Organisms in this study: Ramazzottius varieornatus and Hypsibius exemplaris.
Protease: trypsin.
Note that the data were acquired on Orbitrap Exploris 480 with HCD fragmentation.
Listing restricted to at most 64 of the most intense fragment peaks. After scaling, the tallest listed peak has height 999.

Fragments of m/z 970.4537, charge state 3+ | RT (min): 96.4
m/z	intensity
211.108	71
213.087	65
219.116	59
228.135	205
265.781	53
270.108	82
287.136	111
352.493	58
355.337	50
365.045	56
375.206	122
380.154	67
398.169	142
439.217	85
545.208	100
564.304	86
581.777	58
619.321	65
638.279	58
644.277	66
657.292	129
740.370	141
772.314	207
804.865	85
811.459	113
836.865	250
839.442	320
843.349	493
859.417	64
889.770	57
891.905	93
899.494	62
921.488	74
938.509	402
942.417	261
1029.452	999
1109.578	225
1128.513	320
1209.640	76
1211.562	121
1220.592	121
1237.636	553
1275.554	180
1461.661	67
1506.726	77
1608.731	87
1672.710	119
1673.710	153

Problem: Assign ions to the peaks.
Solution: b2-NH3 211.108, internal PD 213.087, b2 228.135, internal PDG 270.108, b3 375.206, internal QPDG 398.169, y3 439.217, b11^2 619.321, y10^2 638.279, y4 657.292, b6 740.370, y5 772.314, y14-CH4SO^2 804.865, y14^2 836.865, b7 839.442, y6 843.349, b8-NH3 921.488, b8 938.509, y7 942.417, y8 1029.452, b10 1109.578, y9 1128.513, a11 1209.640, y10-CH4SO 1211.562, b11-NH3 1220.592, b11 1237.636, y10 1275.554, b14 1506.726, y14 1672.710, y14 13C 1673.710

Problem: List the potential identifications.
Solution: LNFIDHVVGNQPDGQM[Oxidation]VSVADW[Dioxidation]YEK
Assignment confidence: strong, 90%

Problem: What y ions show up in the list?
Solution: y3, y4, y5, y6, y7, y8, y9, y10 and y14.

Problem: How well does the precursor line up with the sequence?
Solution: Error in ppm: +1.9 (calculated m/z 970.4519).

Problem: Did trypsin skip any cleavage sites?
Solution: No site was missed.